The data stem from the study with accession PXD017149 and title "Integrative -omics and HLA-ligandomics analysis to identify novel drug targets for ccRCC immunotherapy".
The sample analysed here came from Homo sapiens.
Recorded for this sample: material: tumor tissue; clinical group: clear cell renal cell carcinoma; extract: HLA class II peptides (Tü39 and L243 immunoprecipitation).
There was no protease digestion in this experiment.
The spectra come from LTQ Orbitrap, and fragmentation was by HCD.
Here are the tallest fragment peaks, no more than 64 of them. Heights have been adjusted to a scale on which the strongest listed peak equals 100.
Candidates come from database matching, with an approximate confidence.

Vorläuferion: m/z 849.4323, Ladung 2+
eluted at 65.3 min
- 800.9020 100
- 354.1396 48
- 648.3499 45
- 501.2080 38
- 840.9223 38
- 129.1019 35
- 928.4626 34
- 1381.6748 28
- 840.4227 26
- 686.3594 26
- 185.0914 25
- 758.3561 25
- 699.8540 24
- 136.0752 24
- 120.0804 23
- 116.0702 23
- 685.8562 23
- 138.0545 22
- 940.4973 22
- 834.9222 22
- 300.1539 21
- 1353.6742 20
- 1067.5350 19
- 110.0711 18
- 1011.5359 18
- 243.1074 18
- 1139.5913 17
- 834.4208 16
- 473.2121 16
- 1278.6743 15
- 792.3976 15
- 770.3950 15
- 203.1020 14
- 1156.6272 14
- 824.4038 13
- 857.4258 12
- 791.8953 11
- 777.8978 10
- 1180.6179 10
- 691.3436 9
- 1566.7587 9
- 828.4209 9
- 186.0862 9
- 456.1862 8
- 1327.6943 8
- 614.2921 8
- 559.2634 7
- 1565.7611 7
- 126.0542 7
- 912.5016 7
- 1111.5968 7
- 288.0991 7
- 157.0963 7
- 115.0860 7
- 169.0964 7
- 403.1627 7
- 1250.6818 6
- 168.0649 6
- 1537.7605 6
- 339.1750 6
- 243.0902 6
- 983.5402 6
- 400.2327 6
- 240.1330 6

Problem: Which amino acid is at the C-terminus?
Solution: P, proline.

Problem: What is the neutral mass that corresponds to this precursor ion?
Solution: The m/z less the proton mass (1.00728), all multiplied by 2, is 1696.850 Da.

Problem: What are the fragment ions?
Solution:
116.0702,y1 +P
203.1020,y2 +S
300.1539,y3 +P
403.1627,y4 +C
559.2634,y5 +R
758.3561,y7 +AQ
857.4258,y8 +V
928.4626,y9 +A
354.1396,b4
501.2080,b5 +F
614.2921,b6 +L
770.3950,b7 +R
940.4973,b9 +AV
1011.5359,b10 +A
1139.5913,b11 +Q
648.3499,b12²⁺ +R
699.8540,b13²⁺ +C
791.8953,b15²⁺ +PS
185.0914,y2-H2O
1067.5350,y10-NH3
1180.6179,y11-NH3
1327.6943,y12-NH3
824.4038,b8-NH3
1278.6743,b12-NH3
1381.6748,b13-NH3
691.3436,b13-NH3²⁺
1565.7611,b15-NH3
473.2121,a5
912.5016,a9
983.5402,a10
1111.5968,a11
840.4227,p-H2O²⁺
840.9223,p-NH3²⁺
186.0862,GQ internal
243.1074,GGQ internal
288.0991,CPS internal
120.0804,F immonium
792.3976,b15²⁺+i
1566.7587,b15-NH3+i

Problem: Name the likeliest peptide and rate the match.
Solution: [-17.0265]-QGGQFLRAVAQRCPSP (0.99)

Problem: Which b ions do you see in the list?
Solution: b4, b5, b6, b7, b9, b10, b11, b12, b13 and b15.

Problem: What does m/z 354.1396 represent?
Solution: The peak at m/z 354.1396 is b4: the first 4 residues (QGGQ), charge 1+.

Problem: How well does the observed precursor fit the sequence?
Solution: The expected m/z is 849.4307, making the error +1.9 ppm.